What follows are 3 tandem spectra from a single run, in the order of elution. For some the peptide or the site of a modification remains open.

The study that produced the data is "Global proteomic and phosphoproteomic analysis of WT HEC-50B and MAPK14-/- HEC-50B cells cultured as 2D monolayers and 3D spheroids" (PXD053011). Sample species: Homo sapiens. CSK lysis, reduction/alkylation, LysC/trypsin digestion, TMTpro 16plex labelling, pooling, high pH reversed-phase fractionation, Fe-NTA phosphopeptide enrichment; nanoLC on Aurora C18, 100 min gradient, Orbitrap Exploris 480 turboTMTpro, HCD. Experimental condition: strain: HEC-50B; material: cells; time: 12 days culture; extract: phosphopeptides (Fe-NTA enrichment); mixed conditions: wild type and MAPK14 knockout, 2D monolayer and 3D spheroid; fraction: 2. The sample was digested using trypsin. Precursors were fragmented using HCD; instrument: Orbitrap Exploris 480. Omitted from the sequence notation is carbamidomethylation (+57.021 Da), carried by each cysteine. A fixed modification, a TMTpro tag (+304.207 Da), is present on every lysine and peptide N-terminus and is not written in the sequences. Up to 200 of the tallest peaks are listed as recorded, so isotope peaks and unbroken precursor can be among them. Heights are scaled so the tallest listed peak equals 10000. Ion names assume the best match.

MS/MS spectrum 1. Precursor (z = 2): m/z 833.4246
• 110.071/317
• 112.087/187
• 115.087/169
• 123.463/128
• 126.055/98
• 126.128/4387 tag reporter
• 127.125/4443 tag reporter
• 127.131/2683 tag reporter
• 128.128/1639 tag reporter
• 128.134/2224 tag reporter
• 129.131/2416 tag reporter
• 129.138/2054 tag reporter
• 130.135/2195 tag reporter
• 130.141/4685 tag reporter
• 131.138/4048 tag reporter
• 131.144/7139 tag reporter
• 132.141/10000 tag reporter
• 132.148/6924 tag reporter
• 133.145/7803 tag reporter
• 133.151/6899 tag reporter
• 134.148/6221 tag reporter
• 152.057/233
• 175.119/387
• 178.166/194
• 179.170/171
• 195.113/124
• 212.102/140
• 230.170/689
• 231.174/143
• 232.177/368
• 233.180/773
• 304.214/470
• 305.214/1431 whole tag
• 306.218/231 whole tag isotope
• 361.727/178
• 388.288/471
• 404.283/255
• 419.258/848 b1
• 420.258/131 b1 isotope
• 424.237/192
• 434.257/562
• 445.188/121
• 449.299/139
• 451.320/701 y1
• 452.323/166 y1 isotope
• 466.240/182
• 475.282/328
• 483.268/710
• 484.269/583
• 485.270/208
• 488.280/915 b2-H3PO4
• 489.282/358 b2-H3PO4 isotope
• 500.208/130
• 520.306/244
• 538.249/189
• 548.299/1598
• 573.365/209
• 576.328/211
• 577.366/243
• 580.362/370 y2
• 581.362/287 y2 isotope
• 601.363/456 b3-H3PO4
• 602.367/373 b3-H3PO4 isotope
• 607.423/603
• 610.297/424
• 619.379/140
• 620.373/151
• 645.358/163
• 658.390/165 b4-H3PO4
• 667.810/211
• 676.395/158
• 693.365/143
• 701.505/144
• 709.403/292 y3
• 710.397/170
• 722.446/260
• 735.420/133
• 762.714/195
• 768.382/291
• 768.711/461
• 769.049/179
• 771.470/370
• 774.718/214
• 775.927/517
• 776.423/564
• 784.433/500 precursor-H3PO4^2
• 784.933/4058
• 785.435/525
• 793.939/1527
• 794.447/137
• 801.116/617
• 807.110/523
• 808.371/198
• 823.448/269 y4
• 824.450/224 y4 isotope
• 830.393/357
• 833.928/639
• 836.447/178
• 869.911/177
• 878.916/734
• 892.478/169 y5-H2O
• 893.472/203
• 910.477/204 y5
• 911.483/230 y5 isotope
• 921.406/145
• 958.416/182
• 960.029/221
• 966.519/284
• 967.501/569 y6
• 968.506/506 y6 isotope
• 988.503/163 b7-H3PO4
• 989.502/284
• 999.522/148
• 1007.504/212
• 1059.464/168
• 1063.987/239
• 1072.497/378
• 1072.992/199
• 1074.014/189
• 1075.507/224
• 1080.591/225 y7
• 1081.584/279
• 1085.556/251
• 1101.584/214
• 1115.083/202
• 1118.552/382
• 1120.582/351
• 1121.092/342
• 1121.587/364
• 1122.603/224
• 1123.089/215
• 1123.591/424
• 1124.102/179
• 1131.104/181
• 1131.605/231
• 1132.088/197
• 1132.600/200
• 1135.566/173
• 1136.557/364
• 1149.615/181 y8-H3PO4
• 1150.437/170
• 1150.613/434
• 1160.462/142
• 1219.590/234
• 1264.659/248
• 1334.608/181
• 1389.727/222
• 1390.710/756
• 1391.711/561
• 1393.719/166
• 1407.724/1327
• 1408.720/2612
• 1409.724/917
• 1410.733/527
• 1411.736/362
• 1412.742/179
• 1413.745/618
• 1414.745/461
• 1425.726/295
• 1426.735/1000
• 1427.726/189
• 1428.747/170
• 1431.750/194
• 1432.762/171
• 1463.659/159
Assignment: NS[Phospho]LGSNEEK
Probability correct: 90%
Also possible: none
Modifications: phosphorylation on S2
Elemental formula: C54[13C]14H115N14[15N]4O27P
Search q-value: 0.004

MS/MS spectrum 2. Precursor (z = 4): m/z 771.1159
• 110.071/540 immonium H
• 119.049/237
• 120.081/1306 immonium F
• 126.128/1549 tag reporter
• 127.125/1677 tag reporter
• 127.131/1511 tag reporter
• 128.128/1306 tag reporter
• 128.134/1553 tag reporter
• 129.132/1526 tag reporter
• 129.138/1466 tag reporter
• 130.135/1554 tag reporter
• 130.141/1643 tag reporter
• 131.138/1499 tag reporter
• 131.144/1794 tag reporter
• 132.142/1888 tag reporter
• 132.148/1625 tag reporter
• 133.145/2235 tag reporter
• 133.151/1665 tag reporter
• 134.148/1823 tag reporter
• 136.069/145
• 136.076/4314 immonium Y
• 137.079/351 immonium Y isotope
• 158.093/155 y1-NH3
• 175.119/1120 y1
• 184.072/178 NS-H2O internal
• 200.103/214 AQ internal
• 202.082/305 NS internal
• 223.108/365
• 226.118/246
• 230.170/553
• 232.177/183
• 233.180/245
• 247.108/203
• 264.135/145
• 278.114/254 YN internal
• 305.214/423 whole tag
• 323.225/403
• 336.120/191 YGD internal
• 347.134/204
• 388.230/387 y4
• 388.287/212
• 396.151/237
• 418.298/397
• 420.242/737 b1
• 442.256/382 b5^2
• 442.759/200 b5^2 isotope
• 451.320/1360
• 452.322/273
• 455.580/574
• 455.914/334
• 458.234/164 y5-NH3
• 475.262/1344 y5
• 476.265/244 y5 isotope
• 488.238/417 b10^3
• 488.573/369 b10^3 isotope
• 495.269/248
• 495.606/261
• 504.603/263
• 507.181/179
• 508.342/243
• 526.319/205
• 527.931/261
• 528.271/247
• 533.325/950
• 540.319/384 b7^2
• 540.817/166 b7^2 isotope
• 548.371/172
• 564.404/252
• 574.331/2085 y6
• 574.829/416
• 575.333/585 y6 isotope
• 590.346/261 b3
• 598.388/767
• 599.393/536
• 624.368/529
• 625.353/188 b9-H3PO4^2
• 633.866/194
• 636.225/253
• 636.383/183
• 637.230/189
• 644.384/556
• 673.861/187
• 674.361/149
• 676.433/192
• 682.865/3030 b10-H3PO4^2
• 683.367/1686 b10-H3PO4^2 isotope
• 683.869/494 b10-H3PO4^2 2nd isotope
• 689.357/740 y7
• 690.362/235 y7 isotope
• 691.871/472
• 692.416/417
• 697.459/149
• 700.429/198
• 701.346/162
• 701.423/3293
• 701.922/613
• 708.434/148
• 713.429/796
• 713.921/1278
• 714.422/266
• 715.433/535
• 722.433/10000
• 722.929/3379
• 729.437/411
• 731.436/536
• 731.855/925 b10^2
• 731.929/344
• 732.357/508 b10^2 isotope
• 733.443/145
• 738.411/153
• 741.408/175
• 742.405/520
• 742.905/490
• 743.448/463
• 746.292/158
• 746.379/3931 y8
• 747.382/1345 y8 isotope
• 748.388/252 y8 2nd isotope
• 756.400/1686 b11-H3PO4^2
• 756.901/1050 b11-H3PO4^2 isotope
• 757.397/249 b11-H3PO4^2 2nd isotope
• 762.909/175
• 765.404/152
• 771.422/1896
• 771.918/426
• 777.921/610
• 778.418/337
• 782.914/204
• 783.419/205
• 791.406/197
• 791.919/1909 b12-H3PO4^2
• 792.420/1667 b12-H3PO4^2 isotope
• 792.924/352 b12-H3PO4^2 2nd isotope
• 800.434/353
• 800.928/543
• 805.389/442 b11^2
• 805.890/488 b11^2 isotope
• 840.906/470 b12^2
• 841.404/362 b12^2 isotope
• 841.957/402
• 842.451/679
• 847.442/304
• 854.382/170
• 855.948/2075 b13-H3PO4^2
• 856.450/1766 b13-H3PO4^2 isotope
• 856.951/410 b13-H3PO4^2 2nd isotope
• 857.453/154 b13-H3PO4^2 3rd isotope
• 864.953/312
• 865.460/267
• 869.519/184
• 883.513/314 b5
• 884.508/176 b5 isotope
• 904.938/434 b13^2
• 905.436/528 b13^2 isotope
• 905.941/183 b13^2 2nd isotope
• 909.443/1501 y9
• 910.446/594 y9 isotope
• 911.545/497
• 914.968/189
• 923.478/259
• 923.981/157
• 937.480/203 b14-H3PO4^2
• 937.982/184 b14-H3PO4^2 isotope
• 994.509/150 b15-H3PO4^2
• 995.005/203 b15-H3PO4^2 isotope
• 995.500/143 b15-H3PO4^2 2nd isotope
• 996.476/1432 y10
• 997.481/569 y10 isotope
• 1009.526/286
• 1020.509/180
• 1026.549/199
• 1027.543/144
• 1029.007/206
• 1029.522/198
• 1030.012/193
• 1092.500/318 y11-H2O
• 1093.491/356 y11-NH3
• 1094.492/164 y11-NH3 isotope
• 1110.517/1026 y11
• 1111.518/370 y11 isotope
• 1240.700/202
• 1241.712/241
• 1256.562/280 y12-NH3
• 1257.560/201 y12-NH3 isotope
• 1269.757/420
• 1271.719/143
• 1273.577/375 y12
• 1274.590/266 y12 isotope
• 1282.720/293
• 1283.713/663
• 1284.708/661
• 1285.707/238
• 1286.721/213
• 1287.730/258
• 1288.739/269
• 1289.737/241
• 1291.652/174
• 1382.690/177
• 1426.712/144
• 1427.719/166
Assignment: N[Deamidated]GLHRPVS[Phospho]TDFAQYNSYGDVSGGVR
Probability correct: 90%
Also possible: none
Modifications: deamidation on N1 and phosphorylation on S8
Elemental formula: C124[13C]7H199N36[15N]2O46P

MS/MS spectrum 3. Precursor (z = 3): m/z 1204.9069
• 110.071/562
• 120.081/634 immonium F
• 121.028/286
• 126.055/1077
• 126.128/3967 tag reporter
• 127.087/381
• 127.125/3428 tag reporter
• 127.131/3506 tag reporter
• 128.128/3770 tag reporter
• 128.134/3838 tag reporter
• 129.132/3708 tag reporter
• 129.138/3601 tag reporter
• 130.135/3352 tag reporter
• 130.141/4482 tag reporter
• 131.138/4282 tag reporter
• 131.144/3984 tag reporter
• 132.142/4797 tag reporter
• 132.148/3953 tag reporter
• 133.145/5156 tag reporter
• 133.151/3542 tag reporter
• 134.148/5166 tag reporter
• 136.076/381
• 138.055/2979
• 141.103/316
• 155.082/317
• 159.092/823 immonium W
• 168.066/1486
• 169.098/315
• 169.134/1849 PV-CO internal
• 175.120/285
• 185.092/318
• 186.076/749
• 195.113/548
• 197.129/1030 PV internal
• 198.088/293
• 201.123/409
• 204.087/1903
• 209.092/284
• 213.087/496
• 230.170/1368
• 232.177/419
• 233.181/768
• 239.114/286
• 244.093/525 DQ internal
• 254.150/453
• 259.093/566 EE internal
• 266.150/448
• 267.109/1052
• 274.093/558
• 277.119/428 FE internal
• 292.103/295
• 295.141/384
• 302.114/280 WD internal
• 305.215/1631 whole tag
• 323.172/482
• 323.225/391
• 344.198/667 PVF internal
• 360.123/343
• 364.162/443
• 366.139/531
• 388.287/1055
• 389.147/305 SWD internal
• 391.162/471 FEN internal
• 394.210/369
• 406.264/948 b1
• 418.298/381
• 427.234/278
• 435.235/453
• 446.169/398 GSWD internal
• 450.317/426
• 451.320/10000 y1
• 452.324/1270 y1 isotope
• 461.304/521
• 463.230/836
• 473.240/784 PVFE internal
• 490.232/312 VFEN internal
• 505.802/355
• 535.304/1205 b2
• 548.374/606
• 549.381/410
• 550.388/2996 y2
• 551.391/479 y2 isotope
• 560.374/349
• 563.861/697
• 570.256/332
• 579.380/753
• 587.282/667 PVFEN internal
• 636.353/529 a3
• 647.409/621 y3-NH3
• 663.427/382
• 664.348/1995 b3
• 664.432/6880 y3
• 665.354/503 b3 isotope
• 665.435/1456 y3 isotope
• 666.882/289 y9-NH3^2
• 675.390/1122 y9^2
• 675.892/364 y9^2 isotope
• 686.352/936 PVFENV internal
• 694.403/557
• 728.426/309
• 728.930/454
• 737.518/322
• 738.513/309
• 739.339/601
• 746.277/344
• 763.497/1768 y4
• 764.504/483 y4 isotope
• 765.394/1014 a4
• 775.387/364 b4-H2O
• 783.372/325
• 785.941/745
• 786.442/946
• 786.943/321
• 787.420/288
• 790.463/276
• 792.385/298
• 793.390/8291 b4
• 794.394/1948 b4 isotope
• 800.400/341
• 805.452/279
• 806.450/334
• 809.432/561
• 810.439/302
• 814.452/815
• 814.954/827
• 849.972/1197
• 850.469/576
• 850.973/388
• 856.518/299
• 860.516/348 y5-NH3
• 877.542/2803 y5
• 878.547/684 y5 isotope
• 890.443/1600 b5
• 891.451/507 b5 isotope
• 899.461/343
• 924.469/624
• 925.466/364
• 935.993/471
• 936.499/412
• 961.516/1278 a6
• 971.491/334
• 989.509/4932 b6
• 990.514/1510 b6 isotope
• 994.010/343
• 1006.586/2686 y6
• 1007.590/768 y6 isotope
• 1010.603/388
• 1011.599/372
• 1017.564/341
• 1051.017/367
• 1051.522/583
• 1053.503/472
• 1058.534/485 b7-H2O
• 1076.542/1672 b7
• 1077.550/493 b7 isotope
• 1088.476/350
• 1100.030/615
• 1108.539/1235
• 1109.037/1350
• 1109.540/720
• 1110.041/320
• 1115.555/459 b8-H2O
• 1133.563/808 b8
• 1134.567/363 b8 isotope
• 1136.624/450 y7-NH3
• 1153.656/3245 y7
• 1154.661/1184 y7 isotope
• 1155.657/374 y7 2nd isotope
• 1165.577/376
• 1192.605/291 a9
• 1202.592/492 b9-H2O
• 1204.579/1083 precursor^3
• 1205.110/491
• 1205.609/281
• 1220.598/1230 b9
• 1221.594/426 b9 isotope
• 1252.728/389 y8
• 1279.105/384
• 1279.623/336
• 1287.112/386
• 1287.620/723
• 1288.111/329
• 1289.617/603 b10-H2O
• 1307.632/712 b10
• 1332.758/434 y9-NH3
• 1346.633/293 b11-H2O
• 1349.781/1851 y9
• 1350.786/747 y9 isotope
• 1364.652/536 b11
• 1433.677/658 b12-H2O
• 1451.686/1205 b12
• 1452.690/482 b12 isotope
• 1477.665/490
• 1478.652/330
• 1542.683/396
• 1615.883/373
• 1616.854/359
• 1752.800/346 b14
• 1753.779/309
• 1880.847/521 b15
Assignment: TEEEPVSGSSGSWDQSS[Phospho]QPVFENVNVK isolated at M+1
Probability correct: 50%
Also possible: TEEEPVSGSSGSWDQS[Phospho]SQPVFENVNVK isolated at M+1 (50%)